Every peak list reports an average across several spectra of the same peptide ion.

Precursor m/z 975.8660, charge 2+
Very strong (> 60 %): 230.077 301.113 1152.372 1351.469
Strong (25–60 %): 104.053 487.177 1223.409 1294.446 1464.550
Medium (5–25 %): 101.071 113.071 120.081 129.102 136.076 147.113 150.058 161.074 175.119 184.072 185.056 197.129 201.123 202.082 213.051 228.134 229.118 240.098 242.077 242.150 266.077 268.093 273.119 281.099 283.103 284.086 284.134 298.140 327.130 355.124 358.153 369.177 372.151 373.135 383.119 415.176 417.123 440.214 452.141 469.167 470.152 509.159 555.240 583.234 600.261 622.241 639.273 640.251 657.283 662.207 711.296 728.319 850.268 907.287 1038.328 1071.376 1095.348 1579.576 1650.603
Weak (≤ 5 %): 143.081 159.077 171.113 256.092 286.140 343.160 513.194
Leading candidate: NDAADLGAAGGMGGMGGMGGMM and a sodium ion in place of a proton (+21.982 Da), position not fixed by the fragments
Match probability: 0.99
Fragment ions: 104.053 immonium M, 143.081 int(AA), 171.113 int(LG), 201.123 int(DL-CO), 202.082 a2, 213.051 b2-NH3, 229.118 int(DL), 230.077 b2, 242.150 int(LGA), 273.119 a3, 283.103 b3-H2O, 284.086 b3-NH3, 286.140 int(DLG), 301.113 b3, 355.124 b4-NH3, 372.151 b4, 373.135 int(DAAD), 417.123 y4, 469.167 b5-H2O, 470.152 b5-NH3, 487.177 b5, 583.234 b6-NH3, 600.261 b6, 639.273 b7-H2O, 640.251 b7-NH3, 657.283 b7, 662.207 y7, 711.296 b8-NH3, 728.319 b8, 850.268 y9, 907.287 y10, 1038.328 y11, 1095.348 y12, 1152.372 y13, 1223.409 y14, 1294.446 y15, 1351.469 y16, 1464.550 y17, 1579.576 y18, 1650.603 y19

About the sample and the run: Source species: Escherichia coli. Fragmentation mode: HCD.